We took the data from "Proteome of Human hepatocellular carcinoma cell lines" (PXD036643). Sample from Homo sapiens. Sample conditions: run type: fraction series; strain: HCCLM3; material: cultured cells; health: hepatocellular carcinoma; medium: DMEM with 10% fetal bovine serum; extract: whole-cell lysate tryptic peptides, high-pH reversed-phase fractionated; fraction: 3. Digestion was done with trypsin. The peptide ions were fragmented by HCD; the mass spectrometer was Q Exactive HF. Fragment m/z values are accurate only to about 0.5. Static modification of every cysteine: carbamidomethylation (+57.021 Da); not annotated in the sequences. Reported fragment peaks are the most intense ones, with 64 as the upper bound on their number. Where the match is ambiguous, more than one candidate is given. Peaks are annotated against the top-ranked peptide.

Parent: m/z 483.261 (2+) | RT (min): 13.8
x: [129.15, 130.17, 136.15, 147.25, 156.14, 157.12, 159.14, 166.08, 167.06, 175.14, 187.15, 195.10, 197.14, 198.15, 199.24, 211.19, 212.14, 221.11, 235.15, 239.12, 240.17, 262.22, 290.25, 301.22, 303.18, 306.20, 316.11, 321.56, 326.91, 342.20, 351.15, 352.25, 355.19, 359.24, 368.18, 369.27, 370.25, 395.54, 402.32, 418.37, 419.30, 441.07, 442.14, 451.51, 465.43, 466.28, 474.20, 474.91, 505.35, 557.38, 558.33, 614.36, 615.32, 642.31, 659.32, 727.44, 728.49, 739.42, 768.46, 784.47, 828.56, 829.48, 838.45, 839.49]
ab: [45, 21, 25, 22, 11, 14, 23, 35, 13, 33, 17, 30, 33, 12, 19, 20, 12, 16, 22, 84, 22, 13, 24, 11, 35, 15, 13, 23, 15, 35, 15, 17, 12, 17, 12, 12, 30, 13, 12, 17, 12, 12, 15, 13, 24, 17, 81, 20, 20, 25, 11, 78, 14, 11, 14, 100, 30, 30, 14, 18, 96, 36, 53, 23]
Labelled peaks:
| m/z | ion |
|---|---|
| 175.14 | y1 +R |
| 262.22 | y2 +S |
| 359.24 | y3 +P |
| 557.38 | y5 +PT |
| 614.36 | y6 +G |
| 727.44 | y7 +L |
| 828.56 | y8 +T |
| 239.12 | b2 +HT |
| 352.25 | b3 +L |
| 157.12 | y1-H2O |
| 342.20 | y3-NH3 |
| 221.11 | b2-H2O |
| 211.19 | a2 |
| 474.20 | precursor-H2O++ |
| 558.33 | y5 iso1 |
| 615.32 | y6 iso1 |
| 728.49 | y7 iso1 |
| 829.48 | y8 iso1 |
Putative IDs:
1. HTLGPTPSR [0.99]
Mods: none
Backbone bonds with an ion: 7 of 8
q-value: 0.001
Precursor neutral mass: 964.507 Da
Termini: one end was not made by the enzyme
Order taken from the database: P5-T6